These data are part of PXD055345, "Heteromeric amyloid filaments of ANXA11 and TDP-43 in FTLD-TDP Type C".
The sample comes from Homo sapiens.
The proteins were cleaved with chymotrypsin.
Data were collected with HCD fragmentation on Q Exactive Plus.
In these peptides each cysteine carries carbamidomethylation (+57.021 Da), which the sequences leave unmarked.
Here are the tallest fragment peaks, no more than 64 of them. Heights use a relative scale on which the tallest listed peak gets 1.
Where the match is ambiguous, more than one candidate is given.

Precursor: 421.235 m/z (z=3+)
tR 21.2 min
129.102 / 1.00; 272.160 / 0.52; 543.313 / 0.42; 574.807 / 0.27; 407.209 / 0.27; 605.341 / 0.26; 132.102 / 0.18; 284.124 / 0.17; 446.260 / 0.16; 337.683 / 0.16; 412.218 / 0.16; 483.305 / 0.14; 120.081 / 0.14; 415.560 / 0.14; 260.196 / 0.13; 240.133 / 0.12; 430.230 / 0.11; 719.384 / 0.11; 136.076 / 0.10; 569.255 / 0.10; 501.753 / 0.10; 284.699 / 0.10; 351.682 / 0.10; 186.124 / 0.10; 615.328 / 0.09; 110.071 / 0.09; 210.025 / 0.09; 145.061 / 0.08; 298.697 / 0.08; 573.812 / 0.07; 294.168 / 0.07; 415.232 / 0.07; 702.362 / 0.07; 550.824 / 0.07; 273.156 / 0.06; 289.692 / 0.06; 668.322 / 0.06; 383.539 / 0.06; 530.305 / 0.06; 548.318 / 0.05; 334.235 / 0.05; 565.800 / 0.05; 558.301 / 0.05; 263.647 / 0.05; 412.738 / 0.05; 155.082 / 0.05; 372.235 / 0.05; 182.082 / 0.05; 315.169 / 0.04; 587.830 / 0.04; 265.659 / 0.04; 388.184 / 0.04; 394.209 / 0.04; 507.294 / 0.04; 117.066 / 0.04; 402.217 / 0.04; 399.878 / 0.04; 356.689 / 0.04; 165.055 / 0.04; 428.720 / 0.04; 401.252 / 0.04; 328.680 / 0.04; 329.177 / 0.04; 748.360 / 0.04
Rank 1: SGKKFGNPGEKL (very high)
Calculated mass: 1260.6826 Da
Matched intensity: 48%
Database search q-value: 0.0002
Taxon: Homo sapiens
Measured neutral mass: 1260.683 Da
Order taken from the database: G9-E10
Matched peaks:
* 272.160 = y5²⁺
* 543.313 = y5
* 605.341 = b6
* 132.102 = y1
* 284.124 = PGE internal
* 446.260 = y4
* 412.218 = PGEK internal
* 120.081 = immonium F
* 415.560 = p-NH3³⁺
* 260.196 = y2
* 719.384 = b7
* 501.753 = b10²⁺
* 351.682 = b7-NH3²⁺
* 186.124 = GK internal
* 145.061 = b2
* 294.168 = b6-H2O²⁺
* 415.232 = p-H2O³⁺
* 702.362 = b7-NH3
* 273.156 = b3
* 530.305 = b5-H2O
* 548.318 = b5
* 565.800 = b11²⁺
* 263.647 = y5-NH3²⁺
* 155.082 = PG internal
* 587.830 = y11²⁺
* 265.659 = b5-H2O²⁺
* 117.066 = a2
* 428.720 = b9-NH3²⁺
* 401.252 = b4